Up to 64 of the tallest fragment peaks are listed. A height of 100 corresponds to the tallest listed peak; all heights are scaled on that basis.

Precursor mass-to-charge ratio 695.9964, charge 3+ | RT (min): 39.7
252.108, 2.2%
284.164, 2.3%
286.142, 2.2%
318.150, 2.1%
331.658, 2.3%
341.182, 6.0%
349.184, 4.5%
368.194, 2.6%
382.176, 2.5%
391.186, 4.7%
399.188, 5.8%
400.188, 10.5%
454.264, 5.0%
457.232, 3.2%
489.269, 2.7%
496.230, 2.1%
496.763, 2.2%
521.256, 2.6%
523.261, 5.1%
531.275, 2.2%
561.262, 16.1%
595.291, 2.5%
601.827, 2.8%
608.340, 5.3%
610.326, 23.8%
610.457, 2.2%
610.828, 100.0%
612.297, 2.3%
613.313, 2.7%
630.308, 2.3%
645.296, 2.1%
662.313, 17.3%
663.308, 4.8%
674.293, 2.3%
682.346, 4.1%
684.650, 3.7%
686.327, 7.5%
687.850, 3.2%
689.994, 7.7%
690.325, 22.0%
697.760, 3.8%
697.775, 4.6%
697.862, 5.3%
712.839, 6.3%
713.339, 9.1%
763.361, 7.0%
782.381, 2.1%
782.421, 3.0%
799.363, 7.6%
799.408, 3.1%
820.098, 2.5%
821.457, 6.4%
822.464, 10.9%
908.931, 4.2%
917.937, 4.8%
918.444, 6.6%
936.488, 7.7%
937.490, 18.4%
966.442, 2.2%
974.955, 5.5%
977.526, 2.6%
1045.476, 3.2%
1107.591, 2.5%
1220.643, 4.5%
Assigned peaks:
  349.184 y3 +SSR
  561.262 y5 +PD
  662.313 y6 +T
  331.658 y6++
  799.363 y7 +H
  400.188 y7++
  521.256 y9++ +EI
  917.937 y16++
  974.955 y17++ +N
  252.108 b2 +HN
  523.261 b5 +GTI
  686.327 b6 +Y
  799.408 b7 +L
  1045.476 b9 +MD
  712.839 b12++ +EIH
  763.361 b13++ +T
  391.186 y7-H2O++
  908.931 y16-H2O++
  966.442 y17-NH3++
  782.381 b7-NH3
  689.994 parent-H2O+++
  690.325 parent-NH3+++
  713.339 b12++ 13C
  918.444 y16++ 13C
What it could be:
1. HNGTIYLMDEIHTPDSSR [99%]
Chemical formula: C88H136N26O31S | Calculated mass: 2084.9586 Da | Precursor mass error: +4.2 ppm | Source protein: Phosphoribosylaminoimidazole-succinocarboxamide synthase (purC, A0A5C6LIW6) | Location: 207-224 | Taxon: Phocaeicola dorei | Precursor neutral mass: 2084.967 Da | Residues whose order the peaks leave open: G3-I5, M8-D9, E10-I11, P14-D15, S16-R18

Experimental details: The sample analysed here came from Phocaeicola dorei CL02T00C15. The sample: strain: CL02T00C15; medium: SAB+ broth. The protein sample was treated with trypsin for digestion. Mass spectrometer used: timsTOF Pro.